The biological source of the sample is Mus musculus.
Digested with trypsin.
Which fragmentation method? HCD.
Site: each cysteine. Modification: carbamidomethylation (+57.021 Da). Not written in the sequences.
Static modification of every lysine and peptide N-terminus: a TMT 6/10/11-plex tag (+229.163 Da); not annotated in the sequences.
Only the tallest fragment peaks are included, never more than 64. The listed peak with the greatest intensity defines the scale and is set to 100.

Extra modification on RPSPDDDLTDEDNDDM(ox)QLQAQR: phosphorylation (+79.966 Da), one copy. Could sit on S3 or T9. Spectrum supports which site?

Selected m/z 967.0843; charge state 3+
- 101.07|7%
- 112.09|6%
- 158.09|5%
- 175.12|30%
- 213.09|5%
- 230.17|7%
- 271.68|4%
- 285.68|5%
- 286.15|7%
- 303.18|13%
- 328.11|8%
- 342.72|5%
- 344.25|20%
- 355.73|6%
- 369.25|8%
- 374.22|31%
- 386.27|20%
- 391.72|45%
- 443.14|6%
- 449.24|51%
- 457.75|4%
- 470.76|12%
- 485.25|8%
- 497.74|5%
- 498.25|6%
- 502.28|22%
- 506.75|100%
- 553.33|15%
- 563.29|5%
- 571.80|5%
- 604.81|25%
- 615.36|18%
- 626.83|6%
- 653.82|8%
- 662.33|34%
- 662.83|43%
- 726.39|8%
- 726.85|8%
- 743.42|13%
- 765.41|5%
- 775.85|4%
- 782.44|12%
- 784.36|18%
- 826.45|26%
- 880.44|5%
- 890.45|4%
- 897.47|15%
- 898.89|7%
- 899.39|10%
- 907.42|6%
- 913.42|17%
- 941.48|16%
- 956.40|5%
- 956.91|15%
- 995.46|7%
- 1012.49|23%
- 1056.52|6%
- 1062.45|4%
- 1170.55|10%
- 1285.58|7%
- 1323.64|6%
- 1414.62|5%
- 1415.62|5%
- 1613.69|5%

T9 is the site: RPSPDDDLT(ph)DEDNDDM(ox)QLQAQR. b5++ at 391.72, b6++ at 449.24 and b7++ at 506.75 can be explained by T9 but not by S3.

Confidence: 99%
Assignments: 101.07 = immonium Q; 112.09 = immonium R-NH3; 158.09 = y1-NH3; 175.12 = y1; 213.09 = internal PD; 230.17 = whole tag; 285.68 = b3++; 286.15 = y2-NH3; 303.18 = y2; 328.11 = internal PDD; 374.22 = y3; 386.27 = b1; 391.72 = b5++; 443.14 = internal PDDD; 449.24 = b6++; 485.25 = y4-NH3; 497.74 = b7-H2O++; 498.25 = b7-H2O++ M+1; 502.28 = y4; 506.75 = b7++; 553.33 = b3-NH3; 563.29 = b8++; 604.81 = b9-H3PO4++; 615.36 = y5; 662.33 = b10-H3PO4++; 662.83 = b10-H3PO4++ M+1; 726.39 = y6-NH3; 726.85 = b11-H3PO4++; 743.42 = y6; 765.41 = b5-NH3; 782.44 = b5; 784.36 = b12-H3PO4++; 826.45 = y7-CH4SO; 880.44 = b6-NH3; 890.45 = y7; 897.47 = b6; 898.89 = b14-H3PO4++; 899.39 = b14-H3PO4++ M+1; 941.48 = y8-CH4SO; 956.40 = b15-H3PO4++; 995.46 = b7-NH3; 1012.49 = b7; 1056.52 = y9-CH4SO; 1170.55 = y10-CH4SO; 1285.58 = y11-CH4SO; 1323.64 = b10-H3PO4; 1414.62 = y12-CH4SO; 1415.62 = y12-CH4SO M+1